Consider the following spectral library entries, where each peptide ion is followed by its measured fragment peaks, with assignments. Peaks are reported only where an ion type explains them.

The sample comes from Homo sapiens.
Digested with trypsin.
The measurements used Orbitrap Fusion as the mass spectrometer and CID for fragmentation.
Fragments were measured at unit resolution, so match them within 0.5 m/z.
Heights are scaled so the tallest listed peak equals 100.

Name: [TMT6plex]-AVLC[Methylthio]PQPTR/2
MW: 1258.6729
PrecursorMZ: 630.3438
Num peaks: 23
273.23 17 a1
301.23 47 b1
356.17 40 y3-NH3
372.29 20 a2
373.23 14 y3
400.26 59 b2
401.24 6 b2 isotope
513.40 56 b3
581.29 8 y5-NH3
598.38 52 y5
599.33 12 y5 isotope
621.15 59 parent-H2O^2
662.37 66 b4
663.43 6 b4 isotope
747.34 46 y6
748.36 11 y6 isotope
859.48 16 a6
860.47 83 y7
887.54 100 b6
888.61 7 b6 isotope
959.46 59 y8
960.55 10 y8 isotope
1085.71 21 b8
Est. probability: 99%

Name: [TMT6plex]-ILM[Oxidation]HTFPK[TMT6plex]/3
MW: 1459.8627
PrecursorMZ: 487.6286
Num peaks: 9
370.78 6 b4^2
376.42 6 y1
412.32 26 b5-H2O^2
429.94 2 y5^2
473.22 42 y2
474.21 5 y2 isotope
481.66 100 parent-H2O^3
620.59 16 y3
721.53 3 y4
Est. probability: 98%

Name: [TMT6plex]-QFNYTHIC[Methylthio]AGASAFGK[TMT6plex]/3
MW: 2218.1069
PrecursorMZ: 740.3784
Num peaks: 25
376.30 17 y1
433.26 37 y2
434.30 8 y2 isotope
511.02 49 b6^2
567.64 39 b7^2
580.32 57 y3
581.25 20 y3 isotope
642.11 33 b8^2
651.46 28 y4
652.51 10 y4 isotope
677.79 24 b9^2
706.16 89 b10^2
719.37 10 y12^2
734.66 8 parent-H2O^3
811.87 100 b13-H2O^2 or b13-NH3^2
820.71 20 b13^2
866.41 13 y7
867.25 9 y7 isotope
883.36 6 b5
884.25 4 b5 isotope
894.21 50 b14^2
937.51 7 y8
1020.45 5 b6
1086.58 16 y9
1087.55 12 y9 isotope
Est. probability: 99%